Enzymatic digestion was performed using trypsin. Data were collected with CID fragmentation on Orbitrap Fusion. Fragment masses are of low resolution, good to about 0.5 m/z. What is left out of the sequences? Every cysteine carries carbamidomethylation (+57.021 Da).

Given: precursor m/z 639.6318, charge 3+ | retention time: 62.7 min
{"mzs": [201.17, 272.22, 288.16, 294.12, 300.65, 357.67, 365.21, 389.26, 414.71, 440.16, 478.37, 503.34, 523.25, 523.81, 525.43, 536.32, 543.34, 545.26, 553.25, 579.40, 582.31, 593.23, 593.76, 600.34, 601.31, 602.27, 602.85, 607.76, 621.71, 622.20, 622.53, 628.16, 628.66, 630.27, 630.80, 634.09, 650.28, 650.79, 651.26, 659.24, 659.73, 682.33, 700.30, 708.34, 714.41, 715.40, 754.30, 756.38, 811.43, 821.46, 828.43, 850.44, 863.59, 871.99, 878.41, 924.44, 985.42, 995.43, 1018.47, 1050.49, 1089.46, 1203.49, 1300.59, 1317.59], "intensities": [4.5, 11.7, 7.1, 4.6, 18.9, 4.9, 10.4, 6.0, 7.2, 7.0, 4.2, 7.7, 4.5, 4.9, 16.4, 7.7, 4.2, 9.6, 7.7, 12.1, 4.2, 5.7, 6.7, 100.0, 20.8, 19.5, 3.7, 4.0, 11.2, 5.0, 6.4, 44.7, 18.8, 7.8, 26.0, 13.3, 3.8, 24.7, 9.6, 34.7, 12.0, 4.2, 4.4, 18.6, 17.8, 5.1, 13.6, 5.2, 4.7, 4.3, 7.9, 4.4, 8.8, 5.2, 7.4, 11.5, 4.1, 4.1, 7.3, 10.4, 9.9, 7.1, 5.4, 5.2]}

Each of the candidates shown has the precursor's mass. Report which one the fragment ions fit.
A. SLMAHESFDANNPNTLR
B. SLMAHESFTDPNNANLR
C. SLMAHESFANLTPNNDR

The answer is A, SLMAHESFDANNPNTLR.

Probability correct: 99%
What each peak is: y5 = 600.34, b12++ = 659.24, y5 isotope = 601.31, y5++ = 300.65, y6 = 714.41, b10 = 1089.46, b10++ = 545.26, b6-H2O = 651.26, y7 = 828.43, y4 = 503.34, b9 = 1018.47, y7++ = 414.71, y2 = 288.16, b11 = 1203.49, y3 = 389.26, b16++ = 871.99, b7 = 756.38, b12 = 1317.59, y6 isotope = 715.40, y6++ = 357.67, y7-NH3 = 811.43, b2 = 201.17, y5-H2O = 582.31